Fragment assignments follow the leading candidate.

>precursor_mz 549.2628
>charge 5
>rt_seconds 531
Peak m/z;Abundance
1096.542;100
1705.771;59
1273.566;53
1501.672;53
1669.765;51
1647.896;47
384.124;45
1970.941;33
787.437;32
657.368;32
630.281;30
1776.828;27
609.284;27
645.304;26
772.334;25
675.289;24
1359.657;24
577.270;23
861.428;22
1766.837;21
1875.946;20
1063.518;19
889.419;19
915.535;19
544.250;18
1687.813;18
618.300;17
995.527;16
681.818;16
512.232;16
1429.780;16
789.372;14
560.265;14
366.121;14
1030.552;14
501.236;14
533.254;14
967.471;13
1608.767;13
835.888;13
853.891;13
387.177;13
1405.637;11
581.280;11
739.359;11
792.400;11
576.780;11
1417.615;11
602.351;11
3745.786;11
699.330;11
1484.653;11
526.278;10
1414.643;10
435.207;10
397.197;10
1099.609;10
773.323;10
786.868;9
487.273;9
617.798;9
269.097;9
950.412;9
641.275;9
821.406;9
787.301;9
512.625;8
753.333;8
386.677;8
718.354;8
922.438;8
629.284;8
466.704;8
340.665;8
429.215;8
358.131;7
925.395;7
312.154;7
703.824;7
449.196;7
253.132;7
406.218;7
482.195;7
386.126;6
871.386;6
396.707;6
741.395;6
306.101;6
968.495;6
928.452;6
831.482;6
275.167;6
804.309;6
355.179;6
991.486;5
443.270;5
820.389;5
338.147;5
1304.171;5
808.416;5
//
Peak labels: 991.486 is y(9), 739.359 is y(13)(2+), 1608.767 is y(14) +M, 1776.828 is y(16) +AP, 1970.941 is y(18) +PP, 560.265 is b(4), 675.289 is b(5) +D, 338.147 is b(5)(2+), 772.334 is b(6) +P, 386.677 is b(6)(2+), 435.207 is b(7)(2+) +P, 1687.813 is y(15)-H2O, 928.452 is y(17)-H2O(2+)
Suggested sequence: YKHMDPPPAPMQDRSPSPRHPDVS
Match confidence: fairly high, 90%
Also possible: none
Monoisotopic mass: 2741.2802 Da
Bond coverage: 8 of 23
Taxon: Mus musculus
Observed mass: 2741.278 Da

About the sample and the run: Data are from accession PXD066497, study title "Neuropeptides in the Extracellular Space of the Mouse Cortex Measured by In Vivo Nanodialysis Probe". Source organism: Mus musculus. The samples were not digested with a protease. Mass spectrometer used: timsTOF Pro.